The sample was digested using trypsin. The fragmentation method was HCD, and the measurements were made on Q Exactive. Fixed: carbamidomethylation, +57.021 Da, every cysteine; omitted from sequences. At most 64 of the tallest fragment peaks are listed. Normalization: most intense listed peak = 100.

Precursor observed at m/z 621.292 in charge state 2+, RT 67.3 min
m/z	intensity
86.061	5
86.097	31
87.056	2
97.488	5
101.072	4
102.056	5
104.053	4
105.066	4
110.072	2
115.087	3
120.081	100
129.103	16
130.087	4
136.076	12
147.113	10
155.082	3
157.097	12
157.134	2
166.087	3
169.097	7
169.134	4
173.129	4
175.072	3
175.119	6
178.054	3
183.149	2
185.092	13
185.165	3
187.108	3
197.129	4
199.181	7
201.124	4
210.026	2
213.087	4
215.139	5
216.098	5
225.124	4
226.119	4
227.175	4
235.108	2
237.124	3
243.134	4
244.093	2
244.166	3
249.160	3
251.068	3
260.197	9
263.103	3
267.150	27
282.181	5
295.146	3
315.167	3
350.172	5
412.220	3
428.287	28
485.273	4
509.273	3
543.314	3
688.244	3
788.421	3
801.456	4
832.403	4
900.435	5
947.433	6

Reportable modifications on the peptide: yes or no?
No, none.

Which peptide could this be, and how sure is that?
FFDSSDDPALK
Est. probability: 0.99
Alternatives: -

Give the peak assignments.
imm L/I = 86.097; imm F = 120.081; y1-18 = 129.103; y1-17 = 130.087; y1 = 147.113; int PA = 169.097; int SS = 175.072; int DP-28 = 185.092; int DP = 213.087; int FD-28 = 235.108; y2 = 260.197; int FD = 263.103; a2 = 267.150; int PAL = 282.181; b2 = 295.146; y4 = 428.287; y5 = 543.314; y8 = 832.403; y9 = 947.433

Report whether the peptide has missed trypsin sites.
The peptide contains none.